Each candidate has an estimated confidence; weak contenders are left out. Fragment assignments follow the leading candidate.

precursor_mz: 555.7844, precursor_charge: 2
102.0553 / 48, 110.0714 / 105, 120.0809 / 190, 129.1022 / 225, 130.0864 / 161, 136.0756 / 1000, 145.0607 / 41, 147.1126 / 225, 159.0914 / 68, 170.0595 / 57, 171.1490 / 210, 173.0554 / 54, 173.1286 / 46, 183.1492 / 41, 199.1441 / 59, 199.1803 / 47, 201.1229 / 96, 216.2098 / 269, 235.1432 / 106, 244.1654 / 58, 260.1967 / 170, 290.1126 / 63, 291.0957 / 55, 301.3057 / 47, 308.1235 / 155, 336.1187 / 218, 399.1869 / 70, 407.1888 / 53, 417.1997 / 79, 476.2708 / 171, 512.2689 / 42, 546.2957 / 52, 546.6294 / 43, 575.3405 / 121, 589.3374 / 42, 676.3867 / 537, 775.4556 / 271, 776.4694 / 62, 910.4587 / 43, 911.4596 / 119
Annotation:
- immonium E, 102.0553
- y1-H2O, 129.1022
- y1-NH3, 130.0864
- immonium Y, 136.0756
- a2, 145.0607
- y1, 147.1126
- b2, 173.0554
- int. VT-CO, 173.1286
- int. VT, 201.1229
- y2, 260.1967
- a3, 308.1235
- b3, 336.1187
- int. TVSE, 417.1997
- y4, 476.2708
- y5, 575.3405
- y6, 676.3867
- y7, 775.4556
Best match: N[Deamidated]GYVTVSEIK
Confidence: 0.90
Mods: deamidation on N1; Elemental formula: C49H79N11O18; Precursor mass error: -5.6 ppm; Share of listed intensity explained: 66%; Protein: Vacuolar-sorting protein SNF8 (Snf8, Q9CZ28); Residues whose order the peaks leave open: N1-G2, S7-E8

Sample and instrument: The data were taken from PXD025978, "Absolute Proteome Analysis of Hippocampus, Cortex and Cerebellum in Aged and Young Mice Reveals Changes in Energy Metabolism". Derived from Mus musculus. enzyme=trypsin. Measured on Q Exactive HF (HCD).